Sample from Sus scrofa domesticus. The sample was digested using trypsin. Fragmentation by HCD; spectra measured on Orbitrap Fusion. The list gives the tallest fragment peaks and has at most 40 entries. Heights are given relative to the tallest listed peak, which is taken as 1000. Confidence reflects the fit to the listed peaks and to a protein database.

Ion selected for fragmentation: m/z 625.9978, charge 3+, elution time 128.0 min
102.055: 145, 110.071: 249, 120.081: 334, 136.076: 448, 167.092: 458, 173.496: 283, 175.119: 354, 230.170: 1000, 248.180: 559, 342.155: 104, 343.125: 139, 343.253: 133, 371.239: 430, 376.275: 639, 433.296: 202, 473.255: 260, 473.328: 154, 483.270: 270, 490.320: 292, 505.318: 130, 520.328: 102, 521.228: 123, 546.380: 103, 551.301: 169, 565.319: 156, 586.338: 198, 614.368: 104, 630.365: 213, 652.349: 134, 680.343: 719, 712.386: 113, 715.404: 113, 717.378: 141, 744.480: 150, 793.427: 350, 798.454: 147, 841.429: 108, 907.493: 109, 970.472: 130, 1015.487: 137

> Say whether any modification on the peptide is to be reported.
Yes. The peptide carries the following: a TMT 6/10/11-plex tag on the N-terminus and carbamidomethylation on H10.

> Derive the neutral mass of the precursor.
1874.972 Da, where the mass equals 3 times (m/z − 1.00728).

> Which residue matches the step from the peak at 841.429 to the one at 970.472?
Gap of 129.043 observed, consistent with residue mass 129.043 for glutamate (E).

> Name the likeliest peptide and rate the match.
[+229.1629]-TYGEILEEFH[+57.0215]PVR
Estimated probability: 90%

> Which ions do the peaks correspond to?
Imm-E = 102.055, Imm-H = 110.071, Imm-F = 120.081, Imm-Y = 136.076, y1 = 175.119, cleaved tag = 230.170, y3 = 371.239, b3 = 551.301, y4 = 565.319, a4 = 652.349, b4 = 680.343, y5 = 712.386, b5 = 793.427, y6 = 841.429, y7 = 970.472

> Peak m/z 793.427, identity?
The ion at m/z 793.427 is b5, corresponding to the first 5 residues (TYGEI), charge 1+.

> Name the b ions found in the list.
b3, b4 and b5.